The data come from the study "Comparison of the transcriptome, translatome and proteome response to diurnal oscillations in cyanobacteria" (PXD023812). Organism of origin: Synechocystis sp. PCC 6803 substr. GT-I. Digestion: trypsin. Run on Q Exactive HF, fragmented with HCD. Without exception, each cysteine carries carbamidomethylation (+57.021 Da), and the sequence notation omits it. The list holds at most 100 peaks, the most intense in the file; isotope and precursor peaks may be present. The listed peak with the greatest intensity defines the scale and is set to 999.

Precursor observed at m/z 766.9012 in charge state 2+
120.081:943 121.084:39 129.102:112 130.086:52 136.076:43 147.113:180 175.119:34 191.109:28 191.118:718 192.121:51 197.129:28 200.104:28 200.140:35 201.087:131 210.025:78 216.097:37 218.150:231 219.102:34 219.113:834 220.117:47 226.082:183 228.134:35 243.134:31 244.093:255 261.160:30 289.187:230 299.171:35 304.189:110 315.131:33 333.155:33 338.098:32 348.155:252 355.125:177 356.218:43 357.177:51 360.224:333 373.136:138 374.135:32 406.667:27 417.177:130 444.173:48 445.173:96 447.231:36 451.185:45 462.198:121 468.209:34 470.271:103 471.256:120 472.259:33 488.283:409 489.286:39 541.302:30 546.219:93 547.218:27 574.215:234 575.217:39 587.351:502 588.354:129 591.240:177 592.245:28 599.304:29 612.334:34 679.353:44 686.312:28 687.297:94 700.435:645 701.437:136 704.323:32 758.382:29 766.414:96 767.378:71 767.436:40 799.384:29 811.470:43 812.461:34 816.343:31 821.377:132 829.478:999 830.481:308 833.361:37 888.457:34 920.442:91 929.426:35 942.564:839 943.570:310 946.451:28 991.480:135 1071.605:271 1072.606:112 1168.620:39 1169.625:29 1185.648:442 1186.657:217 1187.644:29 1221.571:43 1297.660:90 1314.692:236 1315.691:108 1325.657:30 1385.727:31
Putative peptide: FAENELELVQAAAK, confident
Molecular formula: C68H109N17O23; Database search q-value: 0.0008; Organism: Synechocystis sp.; Termini: one end was not made by the enzyme
Annotated peaks: imm(F) (120.08) | imm(F) 13C (121.08) | y1-H2O (129.10) | y1-NH3 (130.09) | y1 (147.11) | a2 (191.12) | a2 13C (192.12) | int. QA (200.10) | y2-H2O (200.14) | int. AE (201.09) | int. EN-CO (216.10) | y2 (218.15) | b2 (219.11) | b2 13C (220.12) | int. EN-H2O (226.08) | int. VQ (228.13) | int. EL (243.13) | int. EN (244.09) | y3 (289.19) | int. VQA (299.17) | int. AEN (315.13) | b3 (348.16) | int. ENE-H2O (355.13) | int. LEL (356.22) | int. NEL (357.18) | y4 (360.22) | int. ENE (373.14) | int. ENE 13C (374.14) | int. AENE (444.17) | b4-NH3 (445.17) | b4 (462.20) | y5-NH3 (471.26) | y5-NH3 13C (472.26) | y5 (488.28) | y5 13C (489.29) | b5-NH3 (574.22) | b5-NH3 13C (575.22) | y6 (587.35) | y6 13C (588.35) | b5 (591.24) | b5 13C (592.25) | b6-H2O (686.31) | b6-NH3 (687.30) | y7 (700.44) | y7 13C (701.44) | b6 (704.32) | p-NH3++ (758.38) | y8-H2O (811.47) | b7-NH3 (816.34) | y8 (829.48) | y8 13C (830.48) | b7 (833.36) | b8-NH3 (929.43) | y9 (942.56) | y9 13C (943.57) | b8 (946.45) | y10 (1071.61) | y10 13C (1072.61) | y11-NH3 (1168.62) | y11-NH3 13C (1169.63) | y11 (1185.65) | y11 13C (1186.66) | y12 (1314.69) | y12 13C (1315.69) | y13 (1385.73)